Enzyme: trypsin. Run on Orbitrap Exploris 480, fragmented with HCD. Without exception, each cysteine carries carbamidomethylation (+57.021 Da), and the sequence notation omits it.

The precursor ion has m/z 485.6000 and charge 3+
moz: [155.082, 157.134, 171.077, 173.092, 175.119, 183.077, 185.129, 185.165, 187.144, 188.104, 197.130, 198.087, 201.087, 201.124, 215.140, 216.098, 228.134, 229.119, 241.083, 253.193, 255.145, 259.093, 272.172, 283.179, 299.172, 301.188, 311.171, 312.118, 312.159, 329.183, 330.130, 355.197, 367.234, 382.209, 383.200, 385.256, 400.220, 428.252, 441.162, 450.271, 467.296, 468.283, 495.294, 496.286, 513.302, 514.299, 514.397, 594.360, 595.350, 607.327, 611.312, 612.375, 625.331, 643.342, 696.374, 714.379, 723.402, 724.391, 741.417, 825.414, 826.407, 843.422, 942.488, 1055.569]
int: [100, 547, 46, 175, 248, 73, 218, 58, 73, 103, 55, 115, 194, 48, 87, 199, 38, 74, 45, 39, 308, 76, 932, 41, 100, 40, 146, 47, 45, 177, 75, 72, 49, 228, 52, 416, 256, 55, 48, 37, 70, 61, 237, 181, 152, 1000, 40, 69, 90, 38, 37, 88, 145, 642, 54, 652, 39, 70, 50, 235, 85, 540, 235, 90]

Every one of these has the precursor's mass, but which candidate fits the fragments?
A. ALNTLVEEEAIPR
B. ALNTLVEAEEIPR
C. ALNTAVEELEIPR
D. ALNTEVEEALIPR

Select B (ALNTLVEAEEIPR). Tally of matched b and y ions: 13 for A, 15 for B, 8 for C and 7 for D.

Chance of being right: 0.99
Identified fragments: a2 = 157.13; int(EA-CO) = 173.09; y1 = 175.12; int(EA-H2O) = 183.08; b2 = 185.13; int(TL-CO) = 187.14; int(NT-CO) = 188.10; int(TL-H2O) = 197.13; int(NT-H2O) = 198.09; int(EA) = 201.09; int(VE-CO) = 201.12; int(TL) = 215.14; int(NT) = 216.10; int(LN) = 228.13; int(VE) = 229.12; int(EE-H2O) = 241.08; y2-NH3 = 255.15; int(EE) = 259.09; y2 = 272.17; b3 = 299.17; int(LNT-H2O) = 311.17; int(EAE-H2O) = 312.12; int(LNT) = 329.18; int(EAE) = 330.13; b4-H2O = 382.21; y3 = 385.26; b4 = 400.22; int(NTLV) = 428.25; b5-H2O = 495.29; y4-H2O = 496.29; b5 = 513.30; y4 = 514.30; b6-H2O = 594.36; b6-NH3 = 595.35; b6 = 612.38; y5-H2O = 625.33; y5 = 643.34; y6-H2O = 696.37; y6 = 714.38; b7-H2O = 723.40; b7-NH3 = 724.39; b7 = 741.42; y7-H2O = 825.41; y7 = 843.42; y8 = 942.49; y9 = 1055.57